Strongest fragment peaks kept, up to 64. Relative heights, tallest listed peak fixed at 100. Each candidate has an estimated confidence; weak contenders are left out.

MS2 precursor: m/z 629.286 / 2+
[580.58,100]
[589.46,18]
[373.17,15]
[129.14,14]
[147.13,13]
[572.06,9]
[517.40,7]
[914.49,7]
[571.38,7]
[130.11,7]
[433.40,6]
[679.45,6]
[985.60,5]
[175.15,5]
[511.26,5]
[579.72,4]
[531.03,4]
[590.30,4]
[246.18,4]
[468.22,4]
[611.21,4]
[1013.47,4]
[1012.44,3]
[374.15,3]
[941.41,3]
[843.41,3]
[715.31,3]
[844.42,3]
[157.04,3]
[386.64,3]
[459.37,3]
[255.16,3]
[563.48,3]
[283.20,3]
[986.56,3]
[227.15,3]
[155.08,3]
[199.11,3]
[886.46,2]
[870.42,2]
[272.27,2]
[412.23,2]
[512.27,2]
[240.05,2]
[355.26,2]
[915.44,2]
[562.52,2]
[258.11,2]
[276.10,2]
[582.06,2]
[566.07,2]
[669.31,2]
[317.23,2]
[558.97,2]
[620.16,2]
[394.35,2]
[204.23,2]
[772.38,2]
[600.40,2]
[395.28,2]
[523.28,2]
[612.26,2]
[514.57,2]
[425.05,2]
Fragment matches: 580.58 precursor-98(2+) | 129.14 a1 or y1-18 | 147.13 y1 | 914.49 b10-98 | 246.18 y2 | 611.21 b5 | 1013.47 b11-98 | 1012.44 b10 | 941.41 b9 | 843.41 b9-98 | 715.31 b7-98 | 283.20 b3-98 | 870.42 b8 | 412.23 b4-98 | 915.44 b10-98 iso1 | 317.23 y3 | 772.38 b8-98 | 612.26 b5 iso1
Top hit: RGS(ph)ETMAGAAVK
Estimated probability: 80%
Alternative assignments: RGSET(ph)MAGAAVK (20%)
Protein: NAD(P)H-hydrate epimerase (Naxe, Q8K4Z3) | Residues: 41-52

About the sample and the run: This sample is of Mus musculus origin. The instrument was Orbitrap Fusion Lumos. MS2 resolution: low (0.5 m/z tolerance).